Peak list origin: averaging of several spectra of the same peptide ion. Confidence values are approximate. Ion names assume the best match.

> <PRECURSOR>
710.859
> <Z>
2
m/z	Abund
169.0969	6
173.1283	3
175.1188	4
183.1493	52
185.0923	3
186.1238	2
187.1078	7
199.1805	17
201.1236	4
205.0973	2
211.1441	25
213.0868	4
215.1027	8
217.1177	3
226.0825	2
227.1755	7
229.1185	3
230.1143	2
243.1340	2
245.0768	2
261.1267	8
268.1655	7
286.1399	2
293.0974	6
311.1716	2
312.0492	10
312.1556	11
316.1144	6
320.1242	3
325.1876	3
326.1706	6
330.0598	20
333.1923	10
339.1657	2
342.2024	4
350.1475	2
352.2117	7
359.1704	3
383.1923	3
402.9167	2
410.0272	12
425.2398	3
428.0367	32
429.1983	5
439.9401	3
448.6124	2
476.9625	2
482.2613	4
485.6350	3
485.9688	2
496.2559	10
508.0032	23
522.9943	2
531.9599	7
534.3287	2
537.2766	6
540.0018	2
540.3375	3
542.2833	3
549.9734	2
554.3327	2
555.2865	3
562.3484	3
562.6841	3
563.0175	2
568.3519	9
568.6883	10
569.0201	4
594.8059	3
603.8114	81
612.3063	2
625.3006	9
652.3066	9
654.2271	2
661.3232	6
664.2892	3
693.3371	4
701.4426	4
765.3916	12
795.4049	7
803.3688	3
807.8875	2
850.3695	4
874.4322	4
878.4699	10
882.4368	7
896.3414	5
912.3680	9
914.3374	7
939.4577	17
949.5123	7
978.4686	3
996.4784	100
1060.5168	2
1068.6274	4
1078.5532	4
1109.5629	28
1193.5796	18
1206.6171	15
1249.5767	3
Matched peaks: y2 = 333.1923, y3 = 496.2559, y4 = 625.3006, y6 = 795.4049, y7 = 882.4368, y8 = 939.4577, y9 = 996.4784, y10 = 1109.5629, y10^2 = 555.2865, y11 = 1206.6171, y11^2 = 603.8114, y12^2 = 661.3232, b2 = 215.1027, b3 = 312.1556, b4 = 425.2398, b5 = 482.2613, y9-H2O = 978.4686, y11-H2O^2 = 594.8059, a2 = 187.1078, int(PL-CO) = 183.1493, int(DP-CO) = 185.0923, int(PL) = 211.1441, int(DP) = 213.0868, int(IE) = 243.1340, int(PLG) = 268.1655, int(PLGG) = 325.1876, int(DPL) = 326.1706, int(YW) = 350.1475, int(DPLG) = 383.1923
Interpretation: VDPLGGSGIEYWK [99%]
Intensity explained: 53% | Bond coverage: 10 of 12 | From protein: Phosphoglucomutase (pgm, P36938) | Position in protein: 233-245 | Taxon: Escherichia coli | Residues whose order the peaks leave open: G8-I9, W12-K13

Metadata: Material from Escherichia coli was analysed. MS/MS fragmentation: HCD.